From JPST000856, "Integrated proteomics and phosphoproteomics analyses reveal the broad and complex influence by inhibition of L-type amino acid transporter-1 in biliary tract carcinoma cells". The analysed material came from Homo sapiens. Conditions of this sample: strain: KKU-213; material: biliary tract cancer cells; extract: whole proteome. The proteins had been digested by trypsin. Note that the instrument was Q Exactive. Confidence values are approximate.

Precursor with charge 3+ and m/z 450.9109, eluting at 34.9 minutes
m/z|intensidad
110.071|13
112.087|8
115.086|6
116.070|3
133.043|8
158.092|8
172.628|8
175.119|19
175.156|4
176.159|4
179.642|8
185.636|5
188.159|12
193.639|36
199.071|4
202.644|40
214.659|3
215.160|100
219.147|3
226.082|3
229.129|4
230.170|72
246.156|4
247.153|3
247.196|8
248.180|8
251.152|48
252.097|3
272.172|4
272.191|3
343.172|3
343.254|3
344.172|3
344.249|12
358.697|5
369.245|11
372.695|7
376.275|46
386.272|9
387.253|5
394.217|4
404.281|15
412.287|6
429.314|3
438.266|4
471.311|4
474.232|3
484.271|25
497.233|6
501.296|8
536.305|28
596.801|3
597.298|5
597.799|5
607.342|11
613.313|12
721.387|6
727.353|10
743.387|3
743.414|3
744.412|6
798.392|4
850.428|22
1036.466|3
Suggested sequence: (tmt)-RN(deam)ENAC(cam)K(tmt) (prob. 99%)
Elemental formula: C49[13C]8H97N15[15N]2O18S
Calculated monoisotopic mass: 1349.7127 Da
Cleavages seen: 6 of 6
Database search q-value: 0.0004
From protein: Aspartyl/asparaginyl beta-hydroxylase (ASPH, Q12797)
Protein's organism: Homo sapiens
Precursor neutral mass: 1349.711 Da
Order not fixed by the main ion series: none
Peak annotations:
  112.087 immonium R-NH3
  133.043 immonium C(cam)
  193.639 b1++
  230.170 tag ion
  251.152 b2++
  372.695 b4++
  376.275 y1+
  386.272 b1+
  484.271 b2-NH3+
  501.296 b2+
  536.305 y2+
  607.342 y3+
  613.313 b3-NH3+
  721.387 y4+
  727.353 b4-NH3+
  798.392 b5-NH3+
  850.428 y5+